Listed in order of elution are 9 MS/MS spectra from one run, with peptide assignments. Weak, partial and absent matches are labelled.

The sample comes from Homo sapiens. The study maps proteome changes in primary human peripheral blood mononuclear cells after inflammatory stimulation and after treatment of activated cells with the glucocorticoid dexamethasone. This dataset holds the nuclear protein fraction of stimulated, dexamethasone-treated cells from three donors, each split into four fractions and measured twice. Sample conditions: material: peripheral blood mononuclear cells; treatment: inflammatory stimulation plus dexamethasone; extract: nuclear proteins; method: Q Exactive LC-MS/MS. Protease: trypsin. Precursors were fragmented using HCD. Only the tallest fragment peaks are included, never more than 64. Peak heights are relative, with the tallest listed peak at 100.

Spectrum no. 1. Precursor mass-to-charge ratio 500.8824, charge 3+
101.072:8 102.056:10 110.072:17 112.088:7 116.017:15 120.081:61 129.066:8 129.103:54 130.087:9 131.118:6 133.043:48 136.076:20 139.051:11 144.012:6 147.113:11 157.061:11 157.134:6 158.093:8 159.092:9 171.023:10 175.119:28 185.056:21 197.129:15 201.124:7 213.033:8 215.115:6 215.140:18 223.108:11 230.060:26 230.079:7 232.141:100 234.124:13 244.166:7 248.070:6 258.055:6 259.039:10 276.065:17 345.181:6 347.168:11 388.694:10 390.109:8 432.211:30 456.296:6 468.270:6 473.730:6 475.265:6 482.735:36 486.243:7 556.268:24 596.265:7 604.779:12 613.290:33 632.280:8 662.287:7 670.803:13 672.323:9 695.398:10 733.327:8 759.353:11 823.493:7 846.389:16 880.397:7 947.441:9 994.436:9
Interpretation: C[+57.0215]DNFTSSWRDGR
Match confidence: very strong, 99%
Elemental formula: C61H89N21O22S | Calculated monoisotopic mass: 1499.6212 Da | Precursor error: +2.8 ppm | Protein match: Plectin (PLEC, Q15149) | Measured neutral mass: 1499.625 Da
What each peak is: [(112.088, "imm. R-NH3"), (120.081, "imm. F"), (133.043, "a1"), (158.093, "y1-NH3"), (159.092, "imm. W"), (175.119, "y1"), (215.115, "y2-NH3"), (230.079, "DN internal"), (232.141, "y2"), (248.070, "a2"), (258.055, "b2-H2O"), (276.065, "b2"), (345.181, "y5 2+"), (347.168, "y3"), (388.694, "y6 2+"), (390.109, "b3"), (432.211, "y7 2+"), (473.730, "y8-H2O 2+"), (482.735, "y8 2+"), (486.243, "y4-NH3"), (556.268, "y9 2+"), (604.779, "y10-NH3 2+"), (613.290, "y10 2+"), (662.287, "y11-NH3 2+"), (670.803, "y11 2+"), (672.323, "y5-NH3"), (759.353, "y6-NH3"), (846.389, "y7-NH3"), (947.441, "y8-NH3")]

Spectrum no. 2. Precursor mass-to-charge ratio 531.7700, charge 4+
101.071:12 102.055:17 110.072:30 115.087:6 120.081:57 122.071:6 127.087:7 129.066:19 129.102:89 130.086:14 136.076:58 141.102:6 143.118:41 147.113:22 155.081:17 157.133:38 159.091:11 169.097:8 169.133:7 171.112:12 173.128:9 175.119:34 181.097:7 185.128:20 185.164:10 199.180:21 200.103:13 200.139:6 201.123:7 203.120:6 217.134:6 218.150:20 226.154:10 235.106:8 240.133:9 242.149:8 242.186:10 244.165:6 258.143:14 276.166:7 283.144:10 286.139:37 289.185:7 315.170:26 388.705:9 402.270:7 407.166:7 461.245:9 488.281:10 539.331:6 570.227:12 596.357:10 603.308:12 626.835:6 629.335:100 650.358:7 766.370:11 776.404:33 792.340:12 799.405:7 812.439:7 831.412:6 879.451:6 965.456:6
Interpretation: AGALVDPKDAEGSTC[+57.0215]LHLAAK
Match confidence: strong, 90%
Elemental formula: C90H150N26O31S | Calculated monoisotopic mass: 2123.0681 Da | Precursor error: -8.1 ppm | Protein match: Histone-lysine N-methyltransferase EHMT1 (EHMT1, Q9H9B1) | Measured neutral mass: 2123.051 Da
What each peak is: [(101.071, "a2"), (102.055, "imm. E"), (110.072, "imm. H"), (129.066, "b2"), (129.102, "y1-H2O"), (130.086, "y1-NH3"), (147.113, "y1"), (200.103, "b3"), (200.139, "y2-H2O"), (201.123, "y2-NH3"), (218.150, "y2"), (289.185, "y3"), (402.270, "y4"), (539.331, "y5"), (799.405, "y15 2+"), (812.439, "y7")]

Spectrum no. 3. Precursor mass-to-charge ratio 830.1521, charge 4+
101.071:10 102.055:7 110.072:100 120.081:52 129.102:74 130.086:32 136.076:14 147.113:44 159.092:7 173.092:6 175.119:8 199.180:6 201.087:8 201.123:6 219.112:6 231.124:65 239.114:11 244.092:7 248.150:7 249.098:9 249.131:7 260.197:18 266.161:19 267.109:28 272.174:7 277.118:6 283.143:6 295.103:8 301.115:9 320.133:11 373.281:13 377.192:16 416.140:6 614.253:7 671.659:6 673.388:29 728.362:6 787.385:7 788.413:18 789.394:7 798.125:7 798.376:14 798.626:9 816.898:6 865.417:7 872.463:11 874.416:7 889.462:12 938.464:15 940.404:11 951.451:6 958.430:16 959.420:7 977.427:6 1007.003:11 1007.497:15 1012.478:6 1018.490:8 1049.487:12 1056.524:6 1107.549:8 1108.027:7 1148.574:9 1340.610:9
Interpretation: KHEAFETDFTVHKDRVNDVC[+57.0215]TN[+0.9840]GQDLIK
Match confidence: very strong, 99%
Elemental formula: C142H221N41O49S | Calculated monoisotopic mass: 3316.5783 Da | Precursor error: +0.3 ppm | Protein match: Spectrin alpha chain, non-erythrocytic 1 (SPTAN1, Q13813) | Measured neutral mass: 3316.579 Da
What each peak is: [(101.071, "imm. Q"), (102.055, "imm. E"), (110.072, "imm. H"), (120.081, "imm. F"), (129.102, "y1-H2O"), (130.086, "y1-NH3"), (147.113, "y1"), (173.092, "EA-CO internal"), (201.087, "EA internal"), (201.123, "TV internal"), (219.112, "AF internal"), (239.114, "HE-CO internal"), (244.092, "QD internal"), (248.150, "b2-H2O"), (249.098, "HE-H2O internal"), (249.131, "b2-NH3"), (260.197, "y2"), (266.161, "b2"), (267.109, "HE internal"), (277.118, "FE internal"), (301.115, "N[+0.9840]GQ internal"), (373.281, "y3"), (377.192, "b3-H2O"), (416.140, "N[+0.9840]GQD internal"), (671.659, "y17 3+"), (673.388, "y6"), (787.385, "y20 3+"), (788.413, "y7"), (798.125, "y27 4+"), (798.376, "y27 4+ 13C"), (798.626, "y27 4+ 13C2"), (816.898, "y14 2+"), (865.417, "y15-H2O 2+"), (874.416, "y15 2+"), (889.462, "y8"), (938.464, "y16 2+"), (940.404, "b8-H2O"), (951.451, "y24 3+"), (958.430, "b8"), (1007.003, "y17 2+"), (1007.497, "y17 2+ 13C"), (1049.487, "y9"), (1056.524, "y18 2+"), (1148.574, "y10")]

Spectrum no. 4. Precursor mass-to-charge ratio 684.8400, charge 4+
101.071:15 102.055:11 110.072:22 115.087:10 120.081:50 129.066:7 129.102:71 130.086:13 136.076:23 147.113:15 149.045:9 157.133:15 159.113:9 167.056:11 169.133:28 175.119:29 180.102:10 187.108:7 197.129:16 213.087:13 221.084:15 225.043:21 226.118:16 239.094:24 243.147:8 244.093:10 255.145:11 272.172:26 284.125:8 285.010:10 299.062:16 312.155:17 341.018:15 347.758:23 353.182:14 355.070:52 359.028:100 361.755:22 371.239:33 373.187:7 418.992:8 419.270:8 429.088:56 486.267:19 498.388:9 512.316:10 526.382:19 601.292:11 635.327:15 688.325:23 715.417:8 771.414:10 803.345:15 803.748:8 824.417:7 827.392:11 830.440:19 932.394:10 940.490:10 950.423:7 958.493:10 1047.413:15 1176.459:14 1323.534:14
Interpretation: RKKLPVDSVFN[+0.9840]KFEDEDSDDVPR
Match confidence: strong, 95%
Elemental formula: C119H186N32O42 | Calculated monoisotopic mass: 2735.3402 Da | Precursor error: -3.4 ppm | Protein match: RNA-binding protein 25 (RBM25, P49756) | Measured neutral mass: 2735.331 Da
What each peak is: [(102.055, "imm. E"), (120.081, "imm. F"), (175.119, "y1"), (255.145, "y2-NH3"), (272.172, "y2"), (312.155, "PVD internal"), (361.755, "b6 2+"), (371.239, "y3"), (419.270, "b7 2+"), (486.267, "y4"), (498.388, "a4"), (512.316, "b9 2+"), (526.382, "b4"), (601.292, "y5"), (688.325, "y6"), (803.345, "y7"), (932.394, "y8"), (950.423, "y16 2+"), (958.493, "b16-H2O 2+"), (1047.413, "y9"), (1176.459, "y10"), (1323.534, "y11")]

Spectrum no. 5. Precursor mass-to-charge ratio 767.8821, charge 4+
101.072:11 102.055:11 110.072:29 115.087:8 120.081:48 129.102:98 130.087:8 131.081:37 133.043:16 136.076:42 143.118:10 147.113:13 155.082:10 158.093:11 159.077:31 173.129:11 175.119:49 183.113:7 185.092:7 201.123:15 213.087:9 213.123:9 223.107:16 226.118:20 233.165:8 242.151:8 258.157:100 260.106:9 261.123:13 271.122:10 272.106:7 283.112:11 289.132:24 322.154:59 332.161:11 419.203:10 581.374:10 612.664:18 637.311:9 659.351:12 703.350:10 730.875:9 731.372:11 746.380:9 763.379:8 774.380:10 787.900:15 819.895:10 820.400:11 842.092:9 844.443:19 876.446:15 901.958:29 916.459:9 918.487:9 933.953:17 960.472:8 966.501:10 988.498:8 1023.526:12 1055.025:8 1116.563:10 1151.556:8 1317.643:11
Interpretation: SAVC[+57.0215]KLDSVNKDLNSQLEYLRTPDM[+15.9949]R
Match confidence: strong, 90%
Elemental formula: C128H214N38O45S2 | Calculated monoisotopic mass: 3067.5067 Da | Precursor error: -2.4 ppm | Protein match: Structural maintenance of chromosomes flexible hinge domain-containing protein 1 (SMCHD1, A6NHR9) | Measured neutral mass: 3067.499 Da
What each peak is: [(101.072, "imm. Q"), (102.055, "imm. E"), (131.081, "a2"), (133.043, "imm. C(cam)"), (136.076, "imm. Y"), (158.093, "y1-NH3"), (159.077, "b2"), (175.119, "y1"), (258.157, "y2-CH4SO"), (322.154, "y2"), (659.351, "b6"), (746.380, "a7"), (763.379, "parent-H2O 4+"), (774.380, "b7"), (787.900, "y13-CH4SO 2+"), (819.895, "y13 2+"), (820.400, "y13 2+ 13C"), (844.443, "y14-CH4SO 2+"), (876.446, "y14 2+"), (901.958, "y15-CH4SO 2+"), (916.459, "b24 3+"), (933.953, "y15 2+"), (960.472, "b9"), (1055.025, "y17 2+"), (1317.643, "b12")]

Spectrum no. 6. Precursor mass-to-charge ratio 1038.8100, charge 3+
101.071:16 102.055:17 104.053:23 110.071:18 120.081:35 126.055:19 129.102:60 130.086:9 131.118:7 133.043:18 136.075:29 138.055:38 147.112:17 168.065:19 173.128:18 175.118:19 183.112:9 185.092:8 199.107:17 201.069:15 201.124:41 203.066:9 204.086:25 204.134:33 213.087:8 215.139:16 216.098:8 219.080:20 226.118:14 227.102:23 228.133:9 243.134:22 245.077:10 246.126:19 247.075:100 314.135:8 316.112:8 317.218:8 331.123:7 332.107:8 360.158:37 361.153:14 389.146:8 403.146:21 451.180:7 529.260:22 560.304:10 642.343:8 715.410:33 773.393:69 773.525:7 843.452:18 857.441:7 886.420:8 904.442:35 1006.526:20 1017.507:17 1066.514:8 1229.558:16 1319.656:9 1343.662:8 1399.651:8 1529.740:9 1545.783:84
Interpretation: MDIETNDTFSDEAVPESSKISQENEIGK picked at isotope +1
Match confidence: strong, 90%
Elemental formula: C129H205N33O54S | Calculated monoisotopic mass: 3112.4030 Da | Protein match: Nibrin (NBN, O60934) | Measured neutral mass: 3113.408 Da (M+1 peak)
What each peak is: [(101.071, "imm. Q"), (102.055, "imm. E"), (104.053, "imm. M"), (120.081, "imm. F"), (129.102, "y1-H2O"), (130.086, "y1-NH3"), (147.112, "y1"), (204.134, "y2"), (219.080, "a2"), (247.075, "b2"), (314.135, "PES internal"), (316.112, "DEA internal"), (317.218, "y3"), (331.123, "TND internal"), (332.107, "SDE internal"), (360.158, "b3"), (403.146, "SDEA internal"), (451.180, "DTFS internal"), (529.260, "PESSK internal"), (560.304, "y5"), (642.343, "PESSKI internal"), (773.393, "y14 2+"), (886.420, "y8-H2O"), (904.442, "y8"), (1017.507, "y9"), (1545.783, "y14")]

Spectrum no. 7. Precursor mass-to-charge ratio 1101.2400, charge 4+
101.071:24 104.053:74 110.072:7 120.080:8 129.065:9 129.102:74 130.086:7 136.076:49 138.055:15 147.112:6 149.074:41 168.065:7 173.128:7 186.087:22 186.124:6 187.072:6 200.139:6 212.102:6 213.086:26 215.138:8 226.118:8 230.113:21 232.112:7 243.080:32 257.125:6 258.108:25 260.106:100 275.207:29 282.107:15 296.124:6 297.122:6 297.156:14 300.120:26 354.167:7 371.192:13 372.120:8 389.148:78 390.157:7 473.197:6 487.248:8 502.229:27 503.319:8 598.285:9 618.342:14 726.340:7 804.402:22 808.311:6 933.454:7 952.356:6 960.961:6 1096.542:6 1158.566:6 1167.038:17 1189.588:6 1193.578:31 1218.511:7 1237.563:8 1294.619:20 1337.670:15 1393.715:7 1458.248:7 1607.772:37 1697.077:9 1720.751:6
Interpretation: MQELYGDGKDGDTQTDAGGEPDSLGQQPTDTPYEWDLDKK picked at isotope +1
Match confidence: strong, 90%
Elemental formula: C186H278N48O74S | Calculated monoisotopic mass: 4399.9187 Da | Protein match: 17S U2 SnRNP complex component HTATSF1 (HTATSF1, O43719) | Measured neutral mass: 4400.931 Da (M+1 peak)
What each peak is: [(101.071, "imm. Q"), (104.053, "imm. M"), (129.065, "AG internal"), (129.102, "y1-H2O"), (130.086, "y1-NH3"), (136.076, "imm. Y"), (147.112, "y1"), (186.087, "GQ internal"), (186.124, "GK internal"), (187.072, "DA internal"), (212.102, "TQ-H2O internal"), (213.086, "PD internal"), (226.118, "QP internal"), (230.113, "TQ internal"), (232.112, "a2"), (243.080, "b2-NH3"), (257.125, "QQ internal"), (258.108, "QE internal"), (260.106, "b2"), (275.207, "y2"), (282.107, "PDS-H2O internal"), (300.120, "PDS internal"), (371.192, "QEL internal"), (372.120, "b3-NH3"), (389.148, "b3"), (502.229, "b4"), (503.319, "y4"), (598.285, "PDSLGQ internal"), (618.342, "y5"), (933.454, "y7"), (960.961, "y16 2+"), (1096.542, "y8"), (1167.038, "y20 2+"), (1193.578, "y9"), (1294.619, "y10"), (1607.772, "y13")]

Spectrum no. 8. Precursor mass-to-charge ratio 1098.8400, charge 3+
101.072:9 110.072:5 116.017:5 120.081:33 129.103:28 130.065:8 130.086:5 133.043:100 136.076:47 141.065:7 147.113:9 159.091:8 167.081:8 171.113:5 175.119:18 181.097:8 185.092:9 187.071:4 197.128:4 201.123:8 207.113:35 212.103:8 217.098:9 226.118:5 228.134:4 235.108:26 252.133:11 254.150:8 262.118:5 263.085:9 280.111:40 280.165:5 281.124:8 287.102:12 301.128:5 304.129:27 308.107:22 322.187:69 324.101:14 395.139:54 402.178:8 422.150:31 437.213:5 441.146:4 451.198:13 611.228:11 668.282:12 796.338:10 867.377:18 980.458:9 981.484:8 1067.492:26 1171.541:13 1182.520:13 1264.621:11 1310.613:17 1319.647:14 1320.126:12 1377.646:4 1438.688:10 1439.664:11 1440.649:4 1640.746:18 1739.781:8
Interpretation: AYC[+57.0215]FNPSLSTWNLVSDKQDSLAQC[+57.0215]ADFR picked at isotope +1
Match confidence: weak, 50%
Other contenders: AYC[+57.0215]FNPSLSTWN[+0.9840]LVSDKQDSLAQC[+57.0215]ADFR (weak, 40%)
The 1 Da shift has two readings: isotope or deamidation.
Protein match: Protein HIRA (HIRA, P54198) | Measured neutral mass: 3293.498 Da (M+1 peak)
What each peak is (best match): [(101.072, "imm. Q"), (120.081, "imm. F"), (133.043, "imm. C(cam)"), (136.076, "imm. Y"), (159.091, "imm. W"), (167.081, "PS-H2O internal"), (175.119, "y1"), (185.092, "PS internal"), (187.071, "AD internal"), (201.123, "SL internal"), (207.113, "a2"), (212.103, "NP internal"), (217.098, "b2-H2O"), (228.134, "NL internal"), (235.108, "b2"), (262.118, "FN internal"), (280.111, "C[+57.0215]F-CO internal"), (301.128, "WN internal"), (308.107, "C[+57.0215]F internal"), (322.187, "y2"), (324.101, "YC[+57.0215] internal"), (395.139, "b3"), (402.178, "TWN internal"), (422.150, "C[+57.0215]FN internal"), (437.213, "y3"), (668.282, "y5"), (796.338, "y6"), (867.377, "y7"), (980.458, "y8"), (1067.492, "y9"), (1182.520, "y10"), (1310.613, "y23-H2O 2+"), (1319.647, "y23 2+"), (1438.688, "y12"), (1640.746, "y14"), (1739.781, "y15")]

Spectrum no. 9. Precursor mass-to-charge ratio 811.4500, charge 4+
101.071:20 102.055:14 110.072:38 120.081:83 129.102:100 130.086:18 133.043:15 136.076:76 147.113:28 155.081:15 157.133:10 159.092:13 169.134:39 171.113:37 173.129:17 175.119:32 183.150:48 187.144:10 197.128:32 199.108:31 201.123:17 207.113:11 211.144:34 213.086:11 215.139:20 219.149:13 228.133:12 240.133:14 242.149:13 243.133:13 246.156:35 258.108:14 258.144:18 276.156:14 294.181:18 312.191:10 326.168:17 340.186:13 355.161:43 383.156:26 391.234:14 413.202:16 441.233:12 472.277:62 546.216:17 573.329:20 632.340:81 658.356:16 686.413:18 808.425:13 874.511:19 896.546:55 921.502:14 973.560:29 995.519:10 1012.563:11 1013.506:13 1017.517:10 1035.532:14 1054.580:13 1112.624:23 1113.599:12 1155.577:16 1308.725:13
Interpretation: TPLEQEIFNLLHKNKQPVTDPLLTPVEK picked at isotope +1
Match confidence: weak, 50%
Other contenders: TPLEQEIFN[+0.9840]LLHKNKQPVTDPLLTPVEK (very weak, 10%); TPLEQEIFNLLHKN[+0.9840]KQPVTDPLLTPVEK (very weak, 10%); TPLEQEIFNLLHKNKQ[+0.9840]PVTDPLLTPVEK (very weak, 10%); none of these (very weak, 20%)
Protein match: U3 small nucleolar RNA-associated protein 14 homolog A (UTP14A, Q9BVJ6) | Measured neutral mass: 3241.771 Da (M+1 peak)
What each peak is (best match): [(101.071, "imm. Q"), (102.055, "imm. E"), (110.072, "imm. H"), (120.081, "imm. F"), (129.102, "y1-H2O"), (130.086, "y1-NH3"), (147.113, "y1"), (171.113, "a2"), (199.108, "b2"), (228.133, "y4-NH3 2+"), (258.144, "y2-H2O"), (276.156, "y2"), (294.181, "b3-H2O"), (312.191, "b3"), (340.186, "PLE internal"), (413.202, "PVTD internal"), (441.233, "b4"), (472.277, "y4"), (573.329, "y5"), (686.413, "y6"), (896.546, "y8"), (1112.624, "y10"), (1308.725, "y12")]